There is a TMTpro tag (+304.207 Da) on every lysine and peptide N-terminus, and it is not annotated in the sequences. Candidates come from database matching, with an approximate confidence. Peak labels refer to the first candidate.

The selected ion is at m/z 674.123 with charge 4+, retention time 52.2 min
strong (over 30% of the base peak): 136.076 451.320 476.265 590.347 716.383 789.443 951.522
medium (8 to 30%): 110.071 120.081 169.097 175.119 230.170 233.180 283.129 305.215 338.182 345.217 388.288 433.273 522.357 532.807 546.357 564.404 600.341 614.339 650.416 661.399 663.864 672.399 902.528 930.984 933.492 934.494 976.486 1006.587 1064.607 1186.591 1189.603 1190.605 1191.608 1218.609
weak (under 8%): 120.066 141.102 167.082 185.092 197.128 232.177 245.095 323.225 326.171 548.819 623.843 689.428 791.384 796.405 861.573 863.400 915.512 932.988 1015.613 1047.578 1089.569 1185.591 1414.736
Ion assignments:
m/z 120.08: F immonium
m/z 305.22: intact tag
m/z 451.32: y1
m/z 548.82: b4^2
m/z 564.40: y2
m/z 663.86: b6^2
m/z 861.57: y5
Shortlist: {"M[+15.9949]KPDETPM[+15.9949]FDPSLLK": "fairly confident"}
Modified residues: oxidation on M1 and oxidation on M8 | Chemical formula: C102[13C]21H200N20[15N]6O35S2 | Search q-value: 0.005 | From protein: Glucosamine 6-phosphate N-acetyltransferase (GNPNAT1, Q96EK6) | Residues: 1-15 | Neutral mass: 2692.463 Da | Stretches of unproven order: M1-D4, E5-T6, P7-D10, P11-L13

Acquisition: Sample organism: Homo sapiens. Experimental condition: strain: LNCaP; material: nuclear lysate. Cleaved with trypsin. Instrument = Orbitrap Exploris 480; fragmentation = HCD.